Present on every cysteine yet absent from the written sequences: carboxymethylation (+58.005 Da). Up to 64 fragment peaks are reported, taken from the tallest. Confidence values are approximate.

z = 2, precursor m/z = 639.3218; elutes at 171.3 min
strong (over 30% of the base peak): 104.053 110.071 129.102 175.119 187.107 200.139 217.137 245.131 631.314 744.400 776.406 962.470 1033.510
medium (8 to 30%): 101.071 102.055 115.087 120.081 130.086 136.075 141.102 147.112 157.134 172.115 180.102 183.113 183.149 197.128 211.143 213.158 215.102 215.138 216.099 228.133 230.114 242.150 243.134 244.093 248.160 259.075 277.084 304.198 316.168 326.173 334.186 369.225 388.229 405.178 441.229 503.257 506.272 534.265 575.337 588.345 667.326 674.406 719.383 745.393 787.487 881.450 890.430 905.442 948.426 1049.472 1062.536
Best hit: MLAGEGMSQVVR
How sure: 99%
Mods: none
Chemical formula: C52H92N16O17S2
Calculated mass: 1276.6268 Da
Error: +1.8 ppm
Bonds covered: 7 of 11
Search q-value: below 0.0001
Order not fixed by the main ion series: M1-L2, S8-V11
Assignments: 175.119 is y1; 588.345 is y5; 719.383 is y6; 776.406 is y7; 905.442 is y8; 962.470 is y9; 1033.510 is y10; 245.131 is b2; 316.168 is b3; 217.137 is a2; 242.150 is int(LAG); 244.093 is int(GEG); 101.071 is Imm-Q; 102.055 is Imm-E; 104.053 is Imm-M

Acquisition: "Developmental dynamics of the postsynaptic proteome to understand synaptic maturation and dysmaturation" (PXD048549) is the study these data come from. Species in the dataset: Callithrix jacchus and Mus musculus. Experimental condition: health: normal; time: adult; extract: postsynaptic density fraction. The protease used was trypsin. Recorded with HCD fragmentation (instrument: Q Exactive HF-X).